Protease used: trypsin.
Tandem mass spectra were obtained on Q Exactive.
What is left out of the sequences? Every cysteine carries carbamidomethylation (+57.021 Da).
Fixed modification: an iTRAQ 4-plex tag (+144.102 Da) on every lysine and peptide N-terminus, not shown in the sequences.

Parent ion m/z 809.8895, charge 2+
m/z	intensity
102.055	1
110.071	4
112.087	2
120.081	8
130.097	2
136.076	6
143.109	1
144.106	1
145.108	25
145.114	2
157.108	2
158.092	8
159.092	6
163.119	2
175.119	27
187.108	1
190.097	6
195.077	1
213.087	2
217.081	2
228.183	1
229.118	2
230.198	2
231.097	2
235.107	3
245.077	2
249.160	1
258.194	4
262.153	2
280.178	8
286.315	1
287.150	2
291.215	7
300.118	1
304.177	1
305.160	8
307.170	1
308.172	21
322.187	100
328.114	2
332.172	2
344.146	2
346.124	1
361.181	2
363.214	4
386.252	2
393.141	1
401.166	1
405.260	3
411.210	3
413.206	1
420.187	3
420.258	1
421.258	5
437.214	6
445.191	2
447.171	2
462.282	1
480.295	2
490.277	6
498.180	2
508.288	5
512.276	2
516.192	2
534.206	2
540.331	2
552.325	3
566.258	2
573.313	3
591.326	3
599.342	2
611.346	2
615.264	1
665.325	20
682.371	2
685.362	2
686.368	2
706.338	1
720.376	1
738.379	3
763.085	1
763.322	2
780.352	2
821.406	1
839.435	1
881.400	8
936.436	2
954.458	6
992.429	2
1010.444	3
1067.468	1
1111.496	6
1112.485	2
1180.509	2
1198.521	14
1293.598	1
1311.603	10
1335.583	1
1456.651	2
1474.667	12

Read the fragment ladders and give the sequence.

Given a precursor m/z of 809.8895 and a charge of 2+, the neutral mass equals 1617.764 Da.

y ladder as read from the C-terminus, with water plus a proton (19.018) as the base:
y1 175.119: +156.101 = R
y2 322.187: +147.068 = F
y3 437.214: +115.027 = D
y4 566.258: +129.044 = E
y5 665.325: +99.067 = V
y6 780.352: +115.027 = D
y7 881.400: +101.048 = T
y8 1010.444: +129.044 = E
y9 1111.496: +101.052 = T
y10 1198.521: +87.025 = S
y11 1311.603: +113.082 = L/I
Going from the last y ion to the whole peptide (MH+): 307.17 = Y with the terminal +144.10

b ions read from the N-terminal end; the starting point is a proton (1.007):
b1 308.172: +307.165 = Y with the terminal +144.10
b2 421.258: +113.086 = L/I
b3 508.288: +87.030 = S
b5 738.379: +230.091 = perhaps E + T, or M + V (order unknown)
b6 839.435: +101.056 = T
b7 954.458: +115.023 = D

The match is the peptide YLSTETDVEDFR. Its calculated mass is 1617.764 Da. Note that the steps do not separate L from I.

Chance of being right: 0.99
Matched peaks:
  102.055 immonium E
  112.087 immonium R-NH3
  120.081 immonium F
  136.076 immonium Y
  145.108 whole tag
  157.108 y1-H2O
  158.092 y1-NH3
  175.119 y1
  213.087 int(TE-H2O)
  217.081 int(TD)
  229.118 int(VE)
  231.097 int(TE)
  245.077 int(ED)
  280.178 a1
  304.177 y2-H2O
  305.160 y2-NH3
  308.172 b1
  322.187 y2
  328.114 int(ETD-H2O)
  344.146 int(DVE)
  346.124 int(ETD)
  420.187 y3-NH3
  421.258 b2
  437.214 y3
  445.191 int(ETDV)
  447.171 int(TETD)
  480.295 a3
  490.277 b3-H2O
  508.288 b3
  566.258 y4
  591.326 b4-H2O
  665.325 y5
  720.376 b5-H2O
  738.379 b5
  763.322 y6-NH3
  780.352 y6
  839.435 b6
  881.400 y7
  936.436 b7-H2O
  954.458 b7
  992.429 y8-H2O
  1010.444 y8
  1111.496 y9
  1180.509 y10-H2O
  1198.521 y10
  1293.598 y11-H2O
  1311.603 y11